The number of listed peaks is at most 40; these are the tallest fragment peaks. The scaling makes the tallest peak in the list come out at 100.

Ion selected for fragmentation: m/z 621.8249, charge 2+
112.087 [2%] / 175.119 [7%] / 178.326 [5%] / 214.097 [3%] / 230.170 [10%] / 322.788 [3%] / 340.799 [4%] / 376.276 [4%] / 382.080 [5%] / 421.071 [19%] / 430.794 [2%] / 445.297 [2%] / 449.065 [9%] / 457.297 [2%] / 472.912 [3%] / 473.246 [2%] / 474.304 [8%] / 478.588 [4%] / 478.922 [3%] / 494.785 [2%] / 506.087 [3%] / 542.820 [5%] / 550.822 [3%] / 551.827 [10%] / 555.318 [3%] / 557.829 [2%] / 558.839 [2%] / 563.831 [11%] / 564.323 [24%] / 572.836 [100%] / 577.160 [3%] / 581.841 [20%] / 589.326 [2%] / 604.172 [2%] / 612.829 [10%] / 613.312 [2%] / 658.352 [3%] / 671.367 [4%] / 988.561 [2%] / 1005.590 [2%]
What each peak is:
y1 +R	175.12
y4 +IVS	474.30
y5 +D	589.33
y6-H3PO4	658.35
b4-H3PO4	671.37
prec-H3PO4++	572.84
prec-H2O++	612.83
prec-NH3++	613.31
immonium R-NH3	112.09
tag ion	230.17
Likeliest peptide: (+229.16)-TRS(+79.97)DIVSR
ID confidence: 85%
Close rivals: (+229.16)-T(+79.97)RSDIVSR [15%]
These differ only in where the modification sits.
Modified residues: a TMT 6/10/11-plex tag on the N-terminus and phosphorylation on S3 | Theoretical neutral mass: 1241.6332 Da | Precursor error: +1.6 ppm | Matched intensity: 48% | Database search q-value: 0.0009 | From protein: Protein disulfide-isomerase A6 (Pdia6, Q922R8) | Location: 257-264

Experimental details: Species of origin: Mus musculus. Sample conditions: strain: C57BL/6J; material: quadriceps muscle; extract: TiO2 phosphopeptide enrichment (acetyl-lysine flow-through); sex: male; mixed groups: young, aged, aged + Corylin, pooled reference. The enzyme used for digestion was trypsin. MS/MS acquired on Orbitrap Fusion Lumos.